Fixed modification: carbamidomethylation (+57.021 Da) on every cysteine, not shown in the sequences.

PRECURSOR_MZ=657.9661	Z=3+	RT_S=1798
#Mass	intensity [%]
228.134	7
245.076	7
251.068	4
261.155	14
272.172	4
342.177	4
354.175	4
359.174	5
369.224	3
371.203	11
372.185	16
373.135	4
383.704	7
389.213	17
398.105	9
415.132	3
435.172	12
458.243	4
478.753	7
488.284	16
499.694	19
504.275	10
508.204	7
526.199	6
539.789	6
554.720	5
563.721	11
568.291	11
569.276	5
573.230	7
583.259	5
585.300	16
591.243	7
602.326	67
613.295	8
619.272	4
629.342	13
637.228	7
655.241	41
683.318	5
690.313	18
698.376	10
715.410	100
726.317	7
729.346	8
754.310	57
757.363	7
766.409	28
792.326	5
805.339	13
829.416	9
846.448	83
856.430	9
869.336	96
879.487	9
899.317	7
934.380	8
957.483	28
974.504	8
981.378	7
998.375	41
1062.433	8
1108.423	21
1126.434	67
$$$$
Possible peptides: {"M[Dioxidation]SM[Oxidation]KEVDEQMLNVQNK": 0.90}
Calculated monoisotopic mass: 1970.8747 Da | Precursor mass error: +0.9 ppm | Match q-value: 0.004 | Observed mass: 1970.876 Da | Residues the ladder does not order: M1-S2, N15-K16
Annotation:
- 715.410: y6
- 869.336: b7
- 846.448: y7
- 1126.434: b9
- 602.326: y5
- 754.310: b6
- 655.241: b5
- 998.375: b8
- 957.483: y8-NH3
- 1108.423: b9-H2O
- 499.694: b8(2+)
- 690.313: b6-CH4SO
- 389.213: y3
- 372.185: y3-NH3
- 488.284: y4
- 585.300: y5-NH3
- 261.155: y2
- 805.339: b7-CH4SO
- 435.172: b7(2+)
- 371.203: y3-H2O
- 563.721: b9(2+)
- 698.376: y6-NH3
- 398.105: b3
- 829.416: y7-NH3
- 1062.433: b9-CH4SO
- 934.380: b8-CH4SO
- 974.504: y8
- 726.317: a6
- 591.243: b5-CH4SO
- 245.076: int DE
- 228.134: int LN
- 637.228: b5-H2O
- 526.199: b4
- 554.720: b9-H2O(2+)
- 359.174: int MLN
- 373.135: int DEQ
- 342.177: int NVQ
- 458.243: int MLNV
- 251.068: b2

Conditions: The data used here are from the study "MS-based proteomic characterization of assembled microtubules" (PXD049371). Species of origin: Bos taurus. The study examines whether GDP-tubulin can assemble into microtubules. Proteomics compares the protein content of tubulin purified from bovine brain (Total) with microtubules grown from stable GMPCPP seeds in the presence of GDP-tubulin or GTP-tubulin. Sample conditions: material: purified brain tubulin; treatment: none (purified tubulin). For digestion, trypsin was used. Measured on Q Exactive HF.